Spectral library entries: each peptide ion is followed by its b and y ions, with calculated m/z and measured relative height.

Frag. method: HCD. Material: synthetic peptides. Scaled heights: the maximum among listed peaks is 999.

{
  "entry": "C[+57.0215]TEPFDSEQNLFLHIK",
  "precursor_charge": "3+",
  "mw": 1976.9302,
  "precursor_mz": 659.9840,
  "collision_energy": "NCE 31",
  "msms": {"147.1128": [270, "y1"], "260.1969": [319, "y2"], "262.0856": [605, "b2"], "329.2078": [25, "y5²⁺"], "385.7498": [21, "y6²⁺"], "391.1282": [537, "b3"], "397.2558": [639, "y3"], "488.1810": [105, "b4"], "506.8005": [31, "y8²⁺"], "510.3398": [455, "y4"], "571.3218": [19, "y9²⁺"], "614.8379": [116, "y10²⁺"], "635.2494": [143, "b5"], "657.4083": [958, "y5"], "672.3513": [92, "y11²⁺"], "745.8856": [143, "y12²⁺"], "750.2763": [239, "b6"], "770.4923": [420, "y6"], "794.4119": [999, "y13²⁺"], "837.3083": [155, "b7"], "858.9332": [80, "y14²⁺"], "884.5353": [599, "y7"], "909.4570": [30, "y15²⁺"], "966.3510": [86, "b8"], "1012.5938": [252, "y8"], "1094.4095": [77, "b9"], "1141.6365": [69, "y9"], "1208.4524": [31, "b10"], "1228.6685": [151, "y10"], "1343.6954": [135, "y11"], "1490.7638": [58, "y12"]}
}

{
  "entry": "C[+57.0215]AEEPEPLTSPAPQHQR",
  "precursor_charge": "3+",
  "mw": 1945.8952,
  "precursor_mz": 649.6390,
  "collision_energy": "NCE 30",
  "msms": {"175.1190": [48, "y1"], "232.0750": [419, "b2"], "303.1775": [62, "y2"], "333.1775": [187, "y5²⁺"], "361.1176": [477, "b3"], "368.6961": [19, "y6²⁺"], "417.2225": [311, "y7²⁺"], "440.2365": [68, "y3"], "460.7385": [139, "y8²⁺"], "490.1602": [300, "b4"], "511.2623": [70, "y9²⁺"], "567.8044": [42, "y10²⁺"], "568.2950": [20, "y4"], "587.2130": [30, "b5"], "616.3307": [902, "y11²⁺"], "665.3478": [513, "y5"], "680.8521": [38, "y12²⁺"], "716.2556": [372, "b6"], "729.3784": [636, "y13²⁺"], "736.3849": [99, "y6"], "793.8997": [64, "y14²⁺"], "813.3083": [16, "b7"], "833.4377": [999, "y7"], "858.4210": [106, "y15²⁺"], "893.9396": [18, "y16²⁺"], "920.4697": [476, "y8"], "926.3924": [46, "b8"], "1021.5174": [417, "y9"], "1027.4401": [11, "b9"], "1134.6014": [53, "y10"], "1231.6542": [245, "y11"], "1360.6968": [13, "y12"]}
}

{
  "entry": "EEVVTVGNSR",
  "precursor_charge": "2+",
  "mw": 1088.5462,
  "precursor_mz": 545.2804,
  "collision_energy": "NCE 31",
  "msms": {"175.1190": [24, "y1"], "259.0925": [370, "b2"], "262.1510": [17, "y2"], "317.1694": [8, "y6²⁺"], "358.1609": [165, "b3"], "366.7036": [10, "y7²⁺"], "376.1939": [28, "y3"], "433.2154": [416, "y4"], "457.2293": [19, "b4"], "532.2838": [320, "y5"], "558.2770": [11, "b5"], "633.3315": [999, "y6"], "732.3999": [532, "y7"], "831.4683": [245, "y8"], "960.5109": [11, "y9"]}
}

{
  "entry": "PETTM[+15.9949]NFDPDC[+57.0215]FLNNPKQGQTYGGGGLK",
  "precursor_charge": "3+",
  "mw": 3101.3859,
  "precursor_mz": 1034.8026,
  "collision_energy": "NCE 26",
  "msms": {"147.1128": [72, "y1"], "227.1026": [227, "b2"], "260.1969": [30, "y2"], "317.2183": [38, "y3"], "328.1503": [156, "b3"], "429.1980": [61, "b4"], "488.2827": [87, "y6"], "576.2334": [91, "b5"], "645.8437": [289, "y13²⁺"], "651.3461": [79, "y7"], "690.2763": [46, "b6"], "702.8651": [98, "y14²⁺"], "752.3937": [90, "y8"], "759.8866": [98, "y15²⁺"], "816.4286": [93, "y16²⁺"], "837.3447": [100, "b7"], "889.9628": [56, "y17²⁺"], "937.4738": [218, "y10"], "952.3717": [436, "b8"], "969.9781": [162, "y18²⁺"], "1027.4917": [57, "y19²⁺"], "1065.5323": [129, "y11"], "1076.0181": [999, "y20²⁺"], "1133.5315": [451, "y21²⁺"], "1164.4514": [57, "b10"], "1207.0657": [143, "y22²⁺"], "1264.0872": [232, "y23²⁺"], "1290.6801": [183, "y13"], "1337.6049": [91, "y24²⁺"], "1388.1287": [64, "y25²⁺"], "1438.6526": [76, "y26²⁺"]}
}

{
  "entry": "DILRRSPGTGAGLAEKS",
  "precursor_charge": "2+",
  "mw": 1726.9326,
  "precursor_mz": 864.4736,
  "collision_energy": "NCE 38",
  "msms": {"229.1183": [114, "b2"], "234.1448": [330, "y2"], "342.2024": [39, "b3"], "363.1874": [96, "y3"], "434.2245": [115, "y4"], "498.3035": [123, "b4"], "527.2936": [48, "b10²⁺"], "547.3086": [47, "y5"], "562.8122": [37, "b11²⁺"], "591.3229": [141, "b12²⁺"], "604.3301": [50, "y6"], "647.8649": [137, "b13²⁺"], "654.4045": [81, "b5"], "675.3672": [36, "y7"], "683.3835": [137, "b14²⁺"], "693.8760": [18, "y14²⁺"], "732.3887": [52, "y8"], "741.4366": [28, "b6"], "747.9048": [388, "b15²⁺"], "750.4181": [50, "y15²⁺"], "806.9601": [647, "y16²⁺"], "811.9523": [999, "b16²⁺"], "890.4578": [24, "y10"], "987.5106": [133, "y11"], "1074.5426": [39, "y12"], "1181.6385": [22, "b12"], "1230.6437": [41, "y13"]}
}